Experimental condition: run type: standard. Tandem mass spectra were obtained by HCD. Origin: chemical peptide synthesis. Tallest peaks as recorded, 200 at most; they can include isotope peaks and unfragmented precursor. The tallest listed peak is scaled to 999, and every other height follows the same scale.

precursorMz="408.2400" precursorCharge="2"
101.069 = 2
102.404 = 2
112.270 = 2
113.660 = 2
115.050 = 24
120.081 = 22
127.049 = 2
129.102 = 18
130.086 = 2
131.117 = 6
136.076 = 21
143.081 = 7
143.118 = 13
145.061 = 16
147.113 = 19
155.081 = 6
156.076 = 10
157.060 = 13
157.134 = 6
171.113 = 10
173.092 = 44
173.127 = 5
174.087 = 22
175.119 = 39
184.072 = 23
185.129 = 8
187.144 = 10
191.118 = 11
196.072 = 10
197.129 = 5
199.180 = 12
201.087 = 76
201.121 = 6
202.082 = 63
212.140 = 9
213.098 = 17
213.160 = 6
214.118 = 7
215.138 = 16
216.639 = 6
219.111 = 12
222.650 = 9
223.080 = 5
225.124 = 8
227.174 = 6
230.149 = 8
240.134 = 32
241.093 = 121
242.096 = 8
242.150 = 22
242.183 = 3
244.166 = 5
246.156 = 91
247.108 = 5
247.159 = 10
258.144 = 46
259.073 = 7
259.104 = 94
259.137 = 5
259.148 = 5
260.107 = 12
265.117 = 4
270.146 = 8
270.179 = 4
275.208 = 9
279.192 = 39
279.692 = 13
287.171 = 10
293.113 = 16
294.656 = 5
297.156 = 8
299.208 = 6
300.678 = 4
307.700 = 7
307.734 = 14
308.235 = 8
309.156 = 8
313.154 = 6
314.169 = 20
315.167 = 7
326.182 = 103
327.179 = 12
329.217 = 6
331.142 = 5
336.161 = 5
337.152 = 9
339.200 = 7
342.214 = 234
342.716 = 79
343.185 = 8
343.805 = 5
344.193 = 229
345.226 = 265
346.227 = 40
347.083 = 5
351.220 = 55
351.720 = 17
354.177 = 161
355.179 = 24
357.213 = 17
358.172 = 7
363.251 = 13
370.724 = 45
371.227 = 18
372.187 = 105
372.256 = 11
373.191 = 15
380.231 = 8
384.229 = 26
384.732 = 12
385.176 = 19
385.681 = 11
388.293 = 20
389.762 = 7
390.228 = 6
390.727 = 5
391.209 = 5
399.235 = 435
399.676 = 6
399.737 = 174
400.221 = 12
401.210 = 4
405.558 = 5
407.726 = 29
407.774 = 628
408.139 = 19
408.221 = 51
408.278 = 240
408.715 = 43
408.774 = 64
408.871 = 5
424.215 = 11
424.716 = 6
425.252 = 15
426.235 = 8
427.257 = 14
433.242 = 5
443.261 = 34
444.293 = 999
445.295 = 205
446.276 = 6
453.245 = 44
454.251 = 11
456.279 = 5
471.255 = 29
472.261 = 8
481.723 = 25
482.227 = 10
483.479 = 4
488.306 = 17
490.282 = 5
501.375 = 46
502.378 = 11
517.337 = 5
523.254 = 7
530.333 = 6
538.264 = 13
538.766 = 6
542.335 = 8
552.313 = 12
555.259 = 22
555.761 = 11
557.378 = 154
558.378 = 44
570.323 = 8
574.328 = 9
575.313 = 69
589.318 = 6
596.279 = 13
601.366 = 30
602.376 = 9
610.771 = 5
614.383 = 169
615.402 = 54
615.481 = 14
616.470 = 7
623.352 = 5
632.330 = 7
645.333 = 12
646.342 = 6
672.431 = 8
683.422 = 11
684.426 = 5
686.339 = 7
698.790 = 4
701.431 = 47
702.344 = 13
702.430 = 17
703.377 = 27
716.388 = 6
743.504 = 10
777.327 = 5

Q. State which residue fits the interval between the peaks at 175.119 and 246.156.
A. That is a gap of 71.037, so it matches alanine (A) (residue mass 71.037).

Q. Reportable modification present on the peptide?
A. No, none.

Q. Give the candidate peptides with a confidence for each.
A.
* GGSGIVVAR: very strong

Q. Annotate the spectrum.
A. 115.05 -> b2, 127.05 -> internal-GS-H2O, 143.12 -> internal-GI-CO, 145.06 -> internal-GS, 171.11 -> internal-GI, 174.09 -> a3, 175.12 -> y1, 184.07 -> b3-H2O, 202.08 -> b3, 213.16 -> internal-IV, 222.65 -> y4++, 240.13 -> internal-SGI-H2O, 241.09 -> b4-H2O, 242.10 -> b4-H2O isotope, 246.16 -> y2, 247.16 -> y2 isotope, 258.14 -> internal-SGI, 259.10 -> b4, 260.11 -> b4 isotope, 270.18 -> internal-GIV, 279.19 -> y5++, 279.69 -> y5++ isotope, 307.70 -> y6++, 315.17 -> internal-GSGI, 342.21 -> y7-H2O++, 342.72 -> y7-H2O++ isotope, 344.19 -> a5, 345.23 -> y3, 346.23 -> y3 isotope, 351.22 -> y7++, 351.72 -> y7++ isotope, 354.18 -> b5-H2O, 355.18 -> b5-H2O isotope, 357.21 -> internal-SGIV, 370.72 -> y8-H2O++, 371.23 -> y8-H2O++ isotope, 372.19 -> b5, 373.19 -> b5 isotope, 399.24 -> parent-H2O++, 399.74 -> parent-H2O++ isotope, 443.26 -> a6, 444.29 -> y4, 445.30 -> y4 isotope, 453.25 -> b6-H2O, 454.25 -> b6-H2O isotope, 471.26 -> b6, 472.26 -> b6 isotope, 552.31 -> b7-H2O, 557.38 -> y5, 558.38 -> y5 isotope, 570.32 -> b7, 623.35 -> b8-H2O, 683.42 -> y7-H2O, 684.43 -> y7-H2O isotope, 701.43 -> y7, 702.43 -> y7 isotope

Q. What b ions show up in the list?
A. b2, b3, b4, b5, b6 and b7.

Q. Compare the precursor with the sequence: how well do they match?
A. The theoretical value, m/z 408.2403, yields a relative error of -0.8 ppm.